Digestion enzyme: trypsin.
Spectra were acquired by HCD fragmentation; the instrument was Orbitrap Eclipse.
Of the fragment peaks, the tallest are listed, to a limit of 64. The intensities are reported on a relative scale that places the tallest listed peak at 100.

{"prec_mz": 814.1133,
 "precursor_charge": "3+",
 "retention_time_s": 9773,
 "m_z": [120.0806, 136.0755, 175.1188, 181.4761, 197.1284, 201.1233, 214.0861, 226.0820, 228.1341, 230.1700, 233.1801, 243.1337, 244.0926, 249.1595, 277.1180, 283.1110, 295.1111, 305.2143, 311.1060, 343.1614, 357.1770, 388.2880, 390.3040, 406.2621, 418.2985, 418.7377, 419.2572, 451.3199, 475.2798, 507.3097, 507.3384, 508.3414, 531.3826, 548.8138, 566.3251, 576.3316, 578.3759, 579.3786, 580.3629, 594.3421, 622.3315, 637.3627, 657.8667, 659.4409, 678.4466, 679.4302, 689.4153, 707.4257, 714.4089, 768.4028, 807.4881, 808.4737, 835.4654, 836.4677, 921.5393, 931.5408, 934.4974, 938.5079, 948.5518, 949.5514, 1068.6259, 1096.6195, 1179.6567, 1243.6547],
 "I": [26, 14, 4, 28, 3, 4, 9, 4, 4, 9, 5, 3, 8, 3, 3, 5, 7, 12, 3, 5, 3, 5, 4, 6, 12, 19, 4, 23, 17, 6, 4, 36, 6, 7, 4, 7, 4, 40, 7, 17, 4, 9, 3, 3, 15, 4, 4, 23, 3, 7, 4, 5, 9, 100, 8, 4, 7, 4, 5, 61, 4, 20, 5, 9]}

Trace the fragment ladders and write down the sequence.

Precursor at m/z 814.1133 and 3+, hence neutral mass 2439.318 Da.

y ladder (C-terminus first), start = water + proton (19.018):
y1 451.3199: +432.3021 = K(+304.21)
y2 508.3414: +57.0215 = G
y3 579.3786: +71.0372 = A
y4 678.4466: +99.0680 = V
y5 807.4881: +129.0415 = E
y6 921.5393: +114.0512 = N
MH+ exceeds the last y ion by 1518.79, corresponding to unidentified residues

Here is the b series, read from the N-terminus and starting from a proton (1.007):
b1 406.2621: +405.2548 = T with the terminal +304.21
b2 507.3097: +101.0476 = T
b3 594.3421: +87.0324 = S
b4 707.4257: +113.0836 = L/I
b5 836.4677: +129.0420 = E
b6 949.5514: +113.0837 = L/I
b7 1096.6195: +147.0681 = F
b8 1243.6547: +147.0352 = M(+15.99)

The complement of y 921.5393 lies 276.14 from b 1243.6547: a mass that would fit L/I + Y

Putting the steps together: [TMTpro]-TTSLELFM[Oxidation]{276.14}NEVAGK[TMTpro]. This is not a full sequence. I and L are not distinguished.

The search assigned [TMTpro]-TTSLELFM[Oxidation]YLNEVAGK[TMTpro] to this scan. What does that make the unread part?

Gap 276.14 -> YL (276.147)
Calculated mass 2439.322 Da; observed 2439.318 Da.

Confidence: near certain, 99%
Labelled peaks: 120.08 -> imm F | 136.08 -> imm Y | 201.12 -> internal SL | 226.08 -> internal NE-18 | 228.13 -> internal LN | 243.13 -> internal LE | 244.09 -> internal NE | 283.11 -> internal M[Oxidation]Y-28 | 295.11 -> internal FM[Oxidation] | 305.21 -> tag ion | 311.11 -> internal M[Oxidation]Y | 343.16 -> internal NEV | 357.18 -> internal LNE | 406.26 -> b1 | 451.32 -> y1 | 507.31 -> b2 | 508.34 -> y2 | 576.33 -> b3-18 | 579.38 -> y3 | 594.34 -> b3 | 678.45 -> y4 | 679.43 -> a4 | 689.42 -> b4-18 | 707.43 -> b4 | 807.49 -> y5 | 808.47 -> a5 | 836.47 -> b5 | 921.54 -> y6 | 931.54 -> b6-18 | 949.55 -> b6 | 1068.63 -> a7 | 1096.62 -> b7 | 1179.66 -> b8-64 | 1243.65 -> b8